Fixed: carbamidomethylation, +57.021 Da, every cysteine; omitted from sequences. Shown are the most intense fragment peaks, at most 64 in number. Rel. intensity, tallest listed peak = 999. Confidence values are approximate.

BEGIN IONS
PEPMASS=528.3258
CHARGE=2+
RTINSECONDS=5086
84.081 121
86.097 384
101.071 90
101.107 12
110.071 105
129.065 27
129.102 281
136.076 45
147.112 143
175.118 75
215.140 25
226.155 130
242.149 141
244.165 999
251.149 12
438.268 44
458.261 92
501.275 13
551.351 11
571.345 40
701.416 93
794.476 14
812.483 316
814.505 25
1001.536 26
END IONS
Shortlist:
1. AGLITLKDPK (99%)
Mass error: -1.5 ppm
Bonds covered: 5 of 9
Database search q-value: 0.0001
Species: Pseudomonas putida
Residues the ladder does not order: A1-G2, T5-D8
Ion assignments:
| m/z | ion |
|---|---|
| 147.11 | y1+ |
| 244.17 | y2+ |
| 701.42 | y6+ |
| 814.51 | y7+ |
| 129.07 | b2+ |
| 242.15 | b3+ |
| 812.48 | b8+ |
| 129.10 | y1-H2O+ |
| 226.16 | y2-H2O+ |
| 438.27 | b5-H2O+ |
| 551.35 | b6-H2O+ |
| 794.48 | b8-H2O+ |
| 101.07 | a2+ |
| 215.14 | int IT |
| 458.26 | int TLKD |
| 84.08 | imm K-NH3 |
| 86.10 | imm L/I |
| 101.11 | imm K |

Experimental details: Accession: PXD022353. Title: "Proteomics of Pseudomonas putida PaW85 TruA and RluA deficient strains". Origin (species): Pseudomonas putida KT2440. The sample: strain: PaW85 (KT2440 isogenic); material: whole cells; genotype: rluA deletion; medium: M9 glucose + casamino acids; time: mid-log phase. Proteins were digested with trypsin. MS/MS acquired on LTQ Orbitrap XL.